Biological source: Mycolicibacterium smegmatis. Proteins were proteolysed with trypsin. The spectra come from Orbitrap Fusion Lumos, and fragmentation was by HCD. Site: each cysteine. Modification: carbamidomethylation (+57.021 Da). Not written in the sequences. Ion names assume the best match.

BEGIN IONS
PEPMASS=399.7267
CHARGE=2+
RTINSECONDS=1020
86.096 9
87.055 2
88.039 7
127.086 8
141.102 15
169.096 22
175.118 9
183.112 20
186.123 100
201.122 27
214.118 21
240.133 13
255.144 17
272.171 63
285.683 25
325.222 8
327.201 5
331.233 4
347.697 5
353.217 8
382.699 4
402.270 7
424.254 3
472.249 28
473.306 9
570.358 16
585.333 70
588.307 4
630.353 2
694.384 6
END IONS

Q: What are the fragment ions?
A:
| m/z | ion |
|---|---|
| 86.096 | immonium L/I |
| 87.055 | a1 |
| 175.118 | y1 |
| 186.123 | a2 |
| 214.118 | b2 |
| 255.144 | y2-17 |
| 272.171 | y2 |
| 327.201 | b3 |
| 472.249 | y4 |
| 585.333 | y5 |

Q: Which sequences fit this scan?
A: NVLAEPR 90%

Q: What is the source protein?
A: Deazaflavin-dependent nitroreductase family protein (MSMEI_1937, I7FI08), residues 82 to 88.